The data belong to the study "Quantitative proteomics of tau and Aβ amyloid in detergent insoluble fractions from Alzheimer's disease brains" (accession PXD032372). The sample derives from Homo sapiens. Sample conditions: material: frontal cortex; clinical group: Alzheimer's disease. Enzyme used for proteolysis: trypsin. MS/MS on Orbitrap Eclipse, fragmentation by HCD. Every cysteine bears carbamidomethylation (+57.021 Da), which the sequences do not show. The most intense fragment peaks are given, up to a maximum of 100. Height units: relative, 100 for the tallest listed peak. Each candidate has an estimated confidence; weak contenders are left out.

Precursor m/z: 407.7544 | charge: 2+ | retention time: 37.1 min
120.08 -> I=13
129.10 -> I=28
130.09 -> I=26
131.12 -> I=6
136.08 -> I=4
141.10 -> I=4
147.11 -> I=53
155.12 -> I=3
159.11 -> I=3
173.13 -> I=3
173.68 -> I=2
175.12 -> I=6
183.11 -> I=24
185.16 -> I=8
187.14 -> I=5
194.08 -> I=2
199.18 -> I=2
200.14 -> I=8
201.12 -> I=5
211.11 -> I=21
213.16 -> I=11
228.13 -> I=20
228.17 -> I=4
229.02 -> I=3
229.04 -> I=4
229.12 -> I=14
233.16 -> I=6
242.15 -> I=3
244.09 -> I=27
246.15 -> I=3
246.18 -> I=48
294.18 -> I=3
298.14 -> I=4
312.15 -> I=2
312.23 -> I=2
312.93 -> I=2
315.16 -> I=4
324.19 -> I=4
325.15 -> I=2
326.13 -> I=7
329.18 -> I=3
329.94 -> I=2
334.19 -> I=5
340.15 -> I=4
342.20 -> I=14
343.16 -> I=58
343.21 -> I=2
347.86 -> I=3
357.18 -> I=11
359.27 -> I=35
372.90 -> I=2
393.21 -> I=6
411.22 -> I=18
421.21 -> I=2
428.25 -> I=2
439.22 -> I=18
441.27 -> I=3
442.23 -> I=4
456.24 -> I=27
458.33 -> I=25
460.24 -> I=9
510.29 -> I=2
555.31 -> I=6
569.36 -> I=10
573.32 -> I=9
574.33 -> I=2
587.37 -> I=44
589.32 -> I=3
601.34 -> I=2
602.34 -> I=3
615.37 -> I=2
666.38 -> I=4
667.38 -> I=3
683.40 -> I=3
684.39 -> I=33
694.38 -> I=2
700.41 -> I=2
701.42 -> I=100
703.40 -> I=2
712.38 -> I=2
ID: LNEVIVK 0.50 / LNEVLVK 0.50
The I/L forms fit the peaks equally well.
Measured neutral mass: 813.494 Da
Explained peaks for the first candidate: 147.11: y1, 246.18: y2, 359.27: y3, 458.33: y4, 587.37: y5, 701.42: y6, 228.13: b2, 357.18: b3, 456.24: b4, 129.10: y1-H2O, 130.09: y1-NH3, 228.17: y2-H2O, 684.39: y6-NH3, 211.11: b2-NH3, 340.15: b3-NH3, 439.22: b4-NH3, 200.14: a2, 329.18: a3, 428.25: a4, 185.16: int VI-CO, 201.12: int EV-CO, 213.16: int VI, 229.12: int EV, 244.09: int NE, 312.23: int VIV, 324.19: int EVI-H2O, 325.15: int NEV-H2O, 342.20: int EVI, 343.16: int NEV